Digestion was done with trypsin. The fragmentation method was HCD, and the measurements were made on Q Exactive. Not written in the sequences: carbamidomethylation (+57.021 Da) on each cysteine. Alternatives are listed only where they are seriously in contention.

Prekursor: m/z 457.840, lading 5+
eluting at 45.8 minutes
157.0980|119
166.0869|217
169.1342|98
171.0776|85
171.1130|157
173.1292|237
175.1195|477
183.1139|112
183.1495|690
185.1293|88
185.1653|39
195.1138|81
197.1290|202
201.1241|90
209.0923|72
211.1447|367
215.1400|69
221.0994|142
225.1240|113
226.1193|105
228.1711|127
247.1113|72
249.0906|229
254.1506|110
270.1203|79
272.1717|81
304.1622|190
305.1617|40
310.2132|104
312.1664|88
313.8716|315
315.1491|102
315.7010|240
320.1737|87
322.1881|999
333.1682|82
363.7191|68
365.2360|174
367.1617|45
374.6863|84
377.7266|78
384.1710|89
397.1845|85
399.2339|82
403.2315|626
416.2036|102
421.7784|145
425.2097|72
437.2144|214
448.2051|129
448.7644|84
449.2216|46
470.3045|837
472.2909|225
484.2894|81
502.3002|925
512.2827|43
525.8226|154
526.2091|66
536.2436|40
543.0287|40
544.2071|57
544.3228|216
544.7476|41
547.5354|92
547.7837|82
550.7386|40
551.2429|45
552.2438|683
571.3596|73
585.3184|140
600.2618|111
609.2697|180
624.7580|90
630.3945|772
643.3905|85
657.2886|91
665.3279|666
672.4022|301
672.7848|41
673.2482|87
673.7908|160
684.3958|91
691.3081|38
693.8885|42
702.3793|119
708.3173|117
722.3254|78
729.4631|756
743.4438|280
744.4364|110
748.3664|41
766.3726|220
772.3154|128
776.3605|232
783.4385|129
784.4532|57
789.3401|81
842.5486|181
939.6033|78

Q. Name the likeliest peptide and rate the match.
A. VM(+15.99)HCLDKSTEEPIVKVVER (confidence 99%)

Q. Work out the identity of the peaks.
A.
| m/z | ion |
|---|---|
| 502.3002 | y4 |
| 470.3045 | y8++ |
| 630.3945 | y5 |
| 729.4631 | y6 |
| 403.2315 | y3 |
| 175.1195 | y1 |
| 313.8716 | y8+++ |
| 315.7010 | y5++ |
| 304.1622 | y2 |
| 842.5486 | y7 |
| 609.2697 | b10++ |
| 365.2360 | y6++ |
| 673.7908 | b11++ |
| 525.8226 | y9-H2O++ |
| 421.7784 | y7++ |
| 772.3154 | b6 |
| 708.3173 | b6-CH4SO |
| 183.1139 | b2-CH4SO |
| 600.2618 | b10-H2O++ |
| 310.2132 | PIV internal |
| 657.2886 | b5 |
| 384.1710 | b3 |
| 320.1737 | b3-CH4SO |
| 484.2894 | y4-H2O |
| 939.6033 | y8 |
| 247.1113 | b2 |
| 526.2091 | HCLD internal |
| 544.2071 | b4 |
| 544.7476 | b9++ |

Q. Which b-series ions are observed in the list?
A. b2, b3, b4, b5, b6, b9, b10 and b11.

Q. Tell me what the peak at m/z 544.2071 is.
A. The peak at m/z 544.2071 is b4: the first 4 residues (VMHC), charge 1+.

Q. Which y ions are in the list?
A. y1, y2, y3, y4, y5, y6, y7 and y8.